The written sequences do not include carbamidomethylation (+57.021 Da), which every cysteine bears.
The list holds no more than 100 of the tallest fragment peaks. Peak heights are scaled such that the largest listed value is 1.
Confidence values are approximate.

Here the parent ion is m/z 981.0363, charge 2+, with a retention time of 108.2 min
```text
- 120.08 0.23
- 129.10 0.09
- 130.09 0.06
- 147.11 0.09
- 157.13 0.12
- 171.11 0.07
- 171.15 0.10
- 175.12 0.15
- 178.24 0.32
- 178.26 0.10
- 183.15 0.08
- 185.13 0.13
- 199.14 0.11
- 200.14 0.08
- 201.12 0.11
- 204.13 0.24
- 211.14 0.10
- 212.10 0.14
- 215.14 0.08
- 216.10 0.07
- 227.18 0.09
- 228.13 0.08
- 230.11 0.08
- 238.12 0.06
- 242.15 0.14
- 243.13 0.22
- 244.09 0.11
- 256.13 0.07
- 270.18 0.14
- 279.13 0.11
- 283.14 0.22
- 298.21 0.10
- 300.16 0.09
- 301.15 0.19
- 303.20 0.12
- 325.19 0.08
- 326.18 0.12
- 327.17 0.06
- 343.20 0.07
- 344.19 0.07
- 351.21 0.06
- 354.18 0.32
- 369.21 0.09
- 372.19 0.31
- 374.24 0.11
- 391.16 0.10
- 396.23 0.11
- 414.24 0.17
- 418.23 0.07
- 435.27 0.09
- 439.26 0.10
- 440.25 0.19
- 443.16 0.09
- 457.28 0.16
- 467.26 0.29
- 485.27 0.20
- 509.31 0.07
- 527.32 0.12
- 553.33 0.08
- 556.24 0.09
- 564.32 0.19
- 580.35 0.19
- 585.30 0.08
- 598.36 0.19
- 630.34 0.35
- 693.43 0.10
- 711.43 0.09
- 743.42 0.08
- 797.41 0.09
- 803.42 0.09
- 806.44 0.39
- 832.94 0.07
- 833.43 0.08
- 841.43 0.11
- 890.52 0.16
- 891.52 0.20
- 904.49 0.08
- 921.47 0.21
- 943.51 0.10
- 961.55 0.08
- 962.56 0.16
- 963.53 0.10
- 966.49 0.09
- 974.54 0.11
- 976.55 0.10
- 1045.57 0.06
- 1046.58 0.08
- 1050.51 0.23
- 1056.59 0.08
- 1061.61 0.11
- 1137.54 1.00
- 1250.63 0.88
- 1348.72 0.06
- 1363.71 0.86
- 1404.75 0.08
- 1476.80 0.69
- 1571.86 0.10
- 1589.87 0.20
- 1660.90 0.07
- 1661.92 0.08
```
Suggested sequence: AAGTAILLISEDLEELFR (0.99)
Mods: none; Molecular formula: C88H145N21O29; Precursor error: +3.2 ppm; Intensity explained: 56%; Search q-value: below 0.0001
Interpreted peaks: 175.12 is y1, 435.27 is y3, 564.32 is y4, 806.44 is y6, 921.47 is y7, 1050.51 is y8, 1137.54 is y9, 1250.63 is y10, 1363.71 is y11, 1476.80 is y12, 1589.87 is y13, 1660.90 is y14, 301.15 is b4, 372.19 is b5, 485.27 is b6, 598.36 is b7, 711.43 is b8, 1571.86 is y13-H2O, 283.14 is b4-H2O, 354.18 is b5-H2O, 467.26 is b6-H2O, 580.35 is b7-H2O, 693.43 is b8-H2O, 344.19 is a5, 457.28 is a6, 157.13 is internal-AI-CO, 185.13 is internal-AI, 201.12 is internal-IS, 212.10 is internal-AGT-H2O, 215.14 is internal-LE-CO, 227.18 is internal-IL, 230.11 is internal-AGT, 243.13 is internal-LE, 298.21 is internal-AIL, 343.20 is internal-GTAI, 120.08 is immonium F
Probably co-isolated: QDFSLEPPRPTLLDAVIAAGLEVMAVGK (3+), giving 147.11 is y1, 204.13 is y2, 244.09 is b2, 303.20 is y3, 374.24 is y4, 391.16 is b3, 1045.57 is y11

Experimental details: This one is from Moorella thermoacetica ATCC 39073. Experimental condition: strain: ATCC 39073. The digest was prepared with trypsin. Instrument: Orbitrap Fusion Lumos, HCD.